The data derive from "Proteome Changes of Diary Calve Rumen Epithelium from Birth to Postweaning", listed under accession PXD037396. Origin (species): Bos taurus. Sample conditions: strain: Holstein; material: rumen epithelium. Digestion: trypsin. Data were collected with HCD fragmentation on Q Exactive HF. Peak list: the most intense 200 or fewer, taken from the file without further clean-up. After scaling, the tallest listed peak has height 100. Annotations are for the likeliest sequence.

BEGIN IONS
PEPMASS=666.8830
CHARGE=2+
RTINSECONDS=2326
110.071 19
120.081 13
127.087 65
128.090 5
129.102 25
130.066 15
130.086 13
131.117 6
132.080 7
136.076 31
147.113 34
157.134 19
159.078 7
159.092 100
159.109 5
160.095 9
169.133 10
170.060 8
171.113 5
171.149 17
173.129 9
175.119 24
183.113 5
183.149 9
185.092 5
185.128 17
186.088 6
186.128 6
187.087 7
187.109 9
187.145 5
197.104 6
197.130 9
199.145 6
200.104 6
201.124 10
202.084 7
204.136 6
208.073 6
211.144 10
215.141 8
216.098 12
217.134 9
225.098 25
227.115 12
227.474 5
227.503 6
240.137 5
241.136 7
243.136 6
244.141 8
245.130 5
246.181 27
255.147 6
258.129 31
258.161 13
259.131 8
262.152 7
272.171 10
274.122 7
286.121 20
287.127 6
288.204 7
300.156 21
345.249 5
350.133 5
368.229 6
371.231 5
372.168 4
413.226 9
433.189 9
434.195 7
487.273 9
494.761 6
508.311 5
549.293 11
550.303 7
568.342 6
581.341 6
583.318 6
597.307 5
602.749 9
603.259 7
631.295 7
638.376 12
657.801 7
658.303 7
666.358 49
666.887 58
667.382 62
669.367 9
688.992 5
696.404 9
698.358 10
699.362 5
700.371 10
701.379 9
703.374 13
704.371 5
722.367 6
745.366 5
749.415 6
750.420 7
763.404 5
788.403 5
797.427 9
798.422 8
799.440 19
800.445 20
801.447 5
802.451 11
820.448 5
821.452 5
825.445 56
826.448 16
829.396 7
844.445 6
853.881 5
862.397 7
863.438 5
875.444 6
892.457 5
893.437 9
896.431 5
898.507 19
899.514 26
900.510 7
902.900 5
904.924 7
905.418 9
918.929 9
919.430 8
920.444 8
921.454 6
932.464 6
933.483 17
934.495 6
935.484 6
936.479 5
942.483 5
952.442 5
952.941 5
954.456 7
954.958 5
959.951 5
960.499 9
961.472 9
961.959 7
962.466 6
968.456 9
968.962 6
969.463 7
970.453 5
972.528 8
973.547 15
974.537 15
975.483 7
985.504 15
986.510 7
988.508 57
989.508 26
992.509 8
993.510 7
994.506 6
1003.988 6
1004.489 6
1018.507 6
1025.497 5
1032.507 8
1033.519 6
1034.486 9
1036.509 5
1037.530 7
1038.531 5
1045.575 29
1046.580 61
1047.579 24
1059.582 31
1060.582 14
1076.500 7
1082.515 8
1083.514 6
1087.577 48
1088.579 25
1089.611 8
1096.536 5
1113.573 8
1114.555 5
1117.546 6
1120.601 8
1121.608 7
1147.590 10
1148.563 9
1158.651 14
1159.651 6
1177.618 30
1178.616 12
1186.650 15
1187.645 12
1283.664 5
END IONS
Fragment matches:
* 147.113 = y1 +K
* 246.181 = y2 +V
* 345.249 = y3 +V
* 508.311 = y4 +Y
* 1089.611 = y9
* 244.141 = b2 +SR
* 583.318 = b5 +PEL
* 696.404 = b6 +L
* 825.445 = b7 +E
* 413.226 = b7^2
* 988.508 = b8 +Y
* 494.761 = b8^2
* 1087.577 = b9 +V
* 1186.650 = b10 +V
* 129.102 = y1-18
* 130.086 = y1-17
* 227.115 = b2-17
* 1059.582 = a9
* 1158.651 = a10
* 136.076 = immonium Y
* 826.448 = b7 M+1
* 989.508 = b8 M+1
* 1060.582 = a9 M+1
* 1088.579 = b9 M+1
* 1159.651 = a10 M+1
* 1187.645 = b10 M+1
Top candidate: SRPELLEYVVK [firm]
Mods: none; Formula: C61H101N15O18; Precursor error: +4.9 ppm; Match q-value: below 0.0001; Source protein: E3 ubiquitin/ISG15 ligase TRIM25 (TRIM25, A6QLA8); Species: Bos taurus